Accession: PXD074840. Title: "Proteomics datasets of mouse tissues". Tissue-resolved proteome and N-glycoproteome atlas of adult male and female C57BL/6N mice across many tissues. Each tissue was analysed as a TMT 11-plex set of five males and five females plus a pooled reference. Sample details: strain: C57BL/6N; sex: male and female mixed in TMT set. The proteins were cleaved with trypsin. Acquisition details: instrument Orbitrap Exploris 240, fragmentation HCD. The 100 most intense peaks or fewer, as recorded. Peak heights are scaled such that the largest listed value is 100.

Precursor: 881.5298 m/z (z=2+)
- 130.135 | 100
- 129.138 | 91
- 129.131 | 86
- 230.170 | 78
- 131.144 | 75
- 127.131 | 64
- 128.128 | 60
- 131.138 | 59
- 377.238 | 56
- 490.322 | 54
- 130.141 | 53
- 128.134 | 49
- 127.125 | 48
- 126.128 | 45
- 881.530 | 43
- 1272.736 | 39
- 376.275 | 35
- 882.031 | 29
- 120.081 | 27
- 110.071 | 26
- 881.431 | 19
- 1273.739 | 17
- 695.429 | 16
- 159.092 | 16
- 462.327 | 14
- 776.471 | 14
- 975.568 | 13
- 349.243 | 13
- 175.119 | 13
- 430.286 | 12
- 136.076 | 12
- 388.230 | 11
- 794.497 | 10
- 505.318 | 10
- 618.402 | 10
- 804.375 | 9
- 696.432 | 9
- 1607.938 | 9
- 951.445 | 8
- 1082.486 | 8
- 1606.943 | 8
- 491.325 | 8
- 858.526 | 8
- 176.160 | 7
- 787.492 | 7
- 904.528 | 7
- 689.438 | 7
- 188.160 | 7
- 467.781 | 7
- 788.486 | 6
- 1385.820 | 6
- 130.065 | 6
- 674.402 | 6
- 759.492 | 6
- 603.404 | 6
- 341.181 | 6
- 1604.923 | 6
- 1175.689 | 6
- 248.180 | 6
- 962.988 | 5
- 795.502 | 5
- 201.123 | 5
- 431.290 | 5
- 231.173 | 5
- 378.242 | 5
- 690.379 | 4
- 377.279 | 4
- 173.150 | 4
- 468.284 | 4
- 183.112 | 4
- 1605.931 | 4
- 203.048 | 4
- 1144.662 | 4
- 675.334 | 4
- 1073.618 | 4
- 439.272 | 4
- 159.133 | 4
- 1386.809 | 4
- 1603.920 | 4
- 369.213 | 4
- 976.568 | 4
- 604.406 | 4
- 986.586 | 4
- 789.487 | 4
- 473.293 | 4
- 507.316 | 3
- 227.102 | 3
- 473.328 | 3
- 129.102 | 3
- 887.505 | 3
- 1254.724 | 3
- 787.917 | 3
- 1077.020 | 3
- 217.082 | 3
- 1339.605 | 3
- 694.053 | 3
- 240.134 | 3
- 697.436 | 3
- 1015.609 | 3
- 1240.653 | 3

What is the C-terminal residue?
Lysine, written K.

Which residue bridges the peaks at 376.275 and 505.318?
Gap: 129.043 | Match: glutamate (E) | Residue mass: 129.043

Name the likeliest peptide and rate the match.
[+229.1629]-FLPSLAQSALEK[+229.1629]
Certainty: 0.99
Other contenders: -

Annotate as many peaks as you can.
mz,ion
376.28,y1+
505.32,y2+
618.40,y3+
689.44,y4+
776.47,y5+
904.53,y6+
975.57,y7+
1175.69,y9+
1272.74,y10+
1385.82,y11+
377.24,b1+
490.32,b2+
674.40,b4+
787.49,b5+
858.53,b6+
986.59,b7+
1073.62,b8+
1144.66,b9+
887.51,y6-NH3+
1254.72,y10-H2O+
349.24,a1+
462.33,a2+
759.49,a5+
881.53,prec++
183.11,SL-H2O internal
201.12,SL internal
369.21,PSLA internal
120.08,immonium F
230.17,intact tag
126.13,reporter
127.13,reporter
127.13,reporter
128.13,reporter
128.13,reporter
129.13,reporter
129.14,reporter
130.14,reporter
130.14,reporter
131.14,reporter
131.14,reporter
231.17,intact tag iso1
377.28,y1+ iso1
378.24,b1+ iso1
491.33,b2+ iso1
882.03,prec++ iso1
976.57,y7+ iso1
1273.74,y10+ iso1

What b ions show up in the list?
b1, b2, b4, b5, b6, b7, b8 and b9.